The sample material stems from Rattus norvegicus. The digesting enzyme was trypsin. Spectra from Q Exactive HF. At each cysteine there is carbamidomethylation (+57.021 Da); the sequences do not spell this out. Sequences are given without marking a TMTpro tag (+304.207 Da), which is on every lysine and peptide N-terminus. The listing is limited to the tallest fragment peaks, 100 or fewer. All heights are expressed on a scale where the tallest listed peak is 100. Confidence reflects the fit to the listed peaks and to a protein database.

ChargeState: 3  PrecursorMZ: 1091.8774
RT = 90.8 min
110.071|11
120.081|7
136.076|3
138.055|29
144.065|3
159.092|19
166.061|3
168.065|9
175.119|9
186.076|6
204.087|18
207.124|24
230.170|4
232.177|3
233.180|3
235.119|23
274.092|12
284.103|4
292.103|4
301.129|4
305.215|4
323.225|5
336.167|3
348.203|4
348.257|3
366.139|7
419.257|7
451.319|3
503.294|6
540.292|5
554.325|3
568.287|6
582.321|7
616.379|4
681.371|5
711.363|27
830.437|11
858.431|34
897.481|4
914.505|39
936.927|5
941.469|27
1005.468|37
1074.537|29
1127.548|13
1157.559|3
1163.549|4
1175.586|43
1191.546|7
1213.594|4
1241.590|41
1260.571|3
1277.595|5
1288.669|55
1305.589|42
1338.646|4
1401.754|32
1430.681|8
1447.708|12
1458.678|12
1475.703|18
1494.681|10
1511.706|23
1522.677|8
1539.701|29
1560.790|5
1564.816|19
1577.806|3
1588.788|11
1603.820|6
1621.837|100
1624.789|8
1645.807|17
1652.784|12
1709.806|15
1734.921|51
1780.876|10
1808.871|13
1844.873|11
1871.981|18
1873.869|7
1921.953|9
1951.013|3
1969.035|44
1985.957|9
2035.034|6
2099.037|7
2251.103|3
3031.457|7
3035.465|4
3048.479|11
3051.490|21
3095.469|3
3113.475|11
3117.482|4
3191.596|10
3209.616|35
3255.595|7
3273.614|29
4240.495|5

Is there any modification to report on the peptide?
Yes (oxidation on M5).

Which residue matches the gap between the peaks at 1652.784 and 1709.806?
Between the peaks lies a gap of 57.022, matching glycine (G), for which the residue mass is 57.021.

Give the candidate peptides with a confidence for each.
NYEFM(+15.99)WNPHLGYILTCPSNLGTGLR
ID confidence: 99%
Next best: n/a

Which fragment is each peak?
mz,ion
110.071,immonium H
120.081,immonium F
136.076,immonium Y
159.092,immonium W
175.119,y1+
207.124,internal PH-CO
235.119,internal PH
301.129,internal WN
305.215,intact tag
348.203,internal PHL
419.257,b1+
503.294,y5+
554.325,a2+
568.287,internal PHLGY
582.321,b2+
616.379,y6+
681.371,internal PHLGYI
711.363,b3+
830.437,a4+
858.431,b4+
897.481,y9-NH3+
914.505,y9+
941.469,b5-CH4SO+
1005.468,b5+
1074.537,y10+
1127.548,b6-CH4SO+
1163.549,a6+
1175.586,y11+
1191.546,b6+
1241.590,b7-CH4SO+
1277.595,a7+
1288.669,y12+
1305.589,b7+
1338.646,b8-CH4SO+
1401.754,y13+
1475.703,b9-CH4SO+
1511.706,a9+
1522.677,b9-NH3+
1539.701,b9+
1564.816,y14+
1588.788,b10-CH4SO+
1603.820,y15-H2O+
1621.837,y15+
1624.789,a10+
1645.807,b11-CH4SO+
1652.784,b10+
1709.806,b11+
1734.921,y16+
1808.871,b12-CH4SO+
1871.981,y17+
1921.953,b13-CH4SO+
1951.013,y18-H2O+
1969.035,y18+
1985.957,b13+
2035.034,b14-CH4SO+
2099.037,b14+
3273.614,precursor+